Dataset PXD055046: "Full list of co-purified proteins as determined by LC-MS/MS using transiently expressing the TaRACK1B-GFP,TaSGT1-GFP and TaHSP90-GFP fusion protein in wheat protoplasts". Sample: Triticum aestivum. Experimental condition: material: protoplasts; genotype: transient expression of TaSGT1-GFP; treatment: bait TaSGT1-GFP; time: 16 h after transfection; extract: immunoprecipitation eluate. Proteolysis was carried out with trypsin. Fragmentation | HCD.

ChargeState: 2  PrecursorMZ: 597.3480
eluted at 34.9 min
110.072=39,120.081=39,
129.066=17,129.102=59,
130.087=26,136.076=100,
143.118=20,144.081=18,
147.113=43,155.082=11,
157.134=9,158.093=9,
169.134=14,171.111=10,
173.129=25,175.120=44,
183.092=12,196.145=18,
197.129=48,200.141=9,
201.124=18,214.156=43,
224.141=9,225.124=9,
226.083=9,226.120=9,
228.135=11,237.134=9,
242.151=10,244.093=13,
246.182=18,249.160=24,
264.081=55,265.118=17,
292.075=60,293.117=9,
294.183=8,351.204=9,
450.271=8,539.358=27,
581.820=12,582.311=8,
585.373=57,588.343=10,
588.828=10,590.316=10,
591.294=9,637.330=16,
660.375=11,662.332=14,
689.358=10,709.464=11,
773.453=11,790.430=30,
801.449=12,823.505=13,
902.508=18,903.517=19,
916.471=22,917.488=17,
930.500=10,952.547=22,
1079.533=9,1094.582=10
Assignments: y_1 +K 147.11; y_2 +V 246.18; y_5 +PPV 539.36; y_7 +LG 709.46; y_8 +N 823.51; y_9 +E 952.55; b_2 +QI 242.15; y_1-H2O 129.10; y_1-NH3 130.09; b_2-H2O 224.14; b_2-NH3 225.12; b_6-H2O 637.33; b_9-H2O 930.50; a_2 214.16; p-H2O++ 588.34; internal PPV 294.18; internal GPPV 351.20
Best hit: QIENLGPPVVK (99%)
Molecular formula: C54H92N14O16; Theoretical neutral mass: 1192.6816 Da; Precursor error: -0.1 ppm; Bond coverage: 6 of 10; Precursor neutral mass: 1192.681 Da